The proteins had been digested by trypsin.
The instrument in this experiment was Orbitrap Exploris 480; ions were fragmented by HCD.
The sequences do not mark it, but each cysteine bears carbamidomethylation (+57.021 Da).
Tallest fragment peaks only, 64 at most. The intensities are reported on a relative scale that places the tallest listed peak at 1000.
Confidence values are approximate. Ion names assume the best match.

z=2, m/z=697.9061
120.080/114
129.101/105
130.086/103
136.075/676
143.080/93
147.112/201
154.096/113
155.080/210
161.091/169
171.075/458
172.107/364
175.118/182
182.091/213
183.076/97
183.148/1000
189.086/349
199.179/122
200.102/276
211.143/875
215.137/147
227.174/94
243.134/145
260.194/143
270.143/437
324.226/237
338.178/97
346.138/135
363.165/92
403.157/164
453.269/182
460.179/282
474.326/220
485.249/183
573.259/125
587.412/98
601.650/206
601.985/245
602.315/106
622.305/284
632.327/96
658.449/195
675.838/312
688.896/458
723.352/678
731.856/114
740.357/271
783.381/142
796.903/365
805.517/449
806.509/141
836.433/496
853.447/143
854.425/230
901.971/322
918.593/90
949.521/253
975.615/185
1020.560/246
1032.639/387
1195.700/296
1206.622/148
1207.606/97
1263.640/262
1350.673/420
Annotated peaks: y1 = 147.112, y2 = 260.194, y4 = 474.326, y5 = 587.412, y6 = 658.449, y7 = 805.517, y8 = 918.593, y9 = 975.615, y10 = 1032.639, y11 = 1195.700, b2 = 200.102, b3 = 363.165, y1-H2O = 129.101, y1-NH3 = 130.086, b2-H2O = 182.091, b2-NH3 = 183.076, b3-NH3 = 346.138, b4-NH3 = 403.157, b5-NH3 = 460.179, b6-NH3 = 573.259, a2 = 172.107, precursor-H2O 2+ = 688.896, immonium F = 120.080, immonium Y = 136.075
ID: QAYGGIFAITLIK (firm)
Molecular formula: C67H107N15O17; Theoretical neutral mass: 1393.7969 Da; Precursor error: +0.5 ppm; Intensity explained: 34%; Backbone bonds with an ion: 10 of 12; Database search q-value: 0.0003; Order not fixed by the main ion series: Q1-A2, T10-L11